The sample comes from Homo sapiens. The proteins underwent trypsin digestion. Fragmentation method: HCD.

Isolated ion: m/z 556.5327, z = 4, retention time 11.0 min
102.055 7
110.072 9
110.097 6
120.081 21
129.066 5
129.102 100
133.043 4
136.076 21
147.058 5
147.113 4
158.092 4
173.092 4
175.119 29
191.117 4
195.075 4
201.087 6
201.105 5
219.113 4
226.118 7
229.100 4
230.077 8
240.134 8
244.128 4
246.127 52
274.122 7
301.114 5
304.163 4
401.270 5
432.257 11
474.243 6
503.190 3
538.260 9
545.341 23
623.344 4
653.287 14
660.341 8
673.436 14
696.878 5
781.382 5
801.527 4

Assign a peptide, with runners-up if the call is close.
[Carbamyl]-MVNDAEKFAEEDKKLKER (confidence 99%)

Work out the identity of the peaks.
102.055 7 E immonium
110.072 9 ?
110.097 6 ?
120.081 21 F immonium
129.066 5 ?
129.102 100 ?
133.043 4 ?
136.076 21 ?
147.058 5 a1
147.113 4 ?
158.092 4 y1-NH3
173.092 4 internal AE-CO
175.119 29 y1
191.117 4 internal FA-CO
195.075 4 ?
201.087 6 internal AE
201.105 5 ?
219.113 4 internal FA
226.118 7 ?
229.100 4 ?
230.077 8 internal ND
240.134 8 ?
244.128 4 internal DK
246.127 52 a2
274.122 7 b2
301.114 5 internal NDA
304.163 4 y2
401.270 5 y6++
432.257 11 y3
474.243 6 ?
503.190 3 b4
538.260 9 ?
545.341 23 y4
623.344 4 y10++
653.287 14 ?
660.341 8 ?
673.436 14 y5
696.878 5 y11++
781.382 5 ?
801.527 4 y6

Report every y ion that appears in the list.
y1, y2, y3, y4, y5, y6, y10 and y11.

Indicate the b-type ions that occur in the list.
b2 and b4.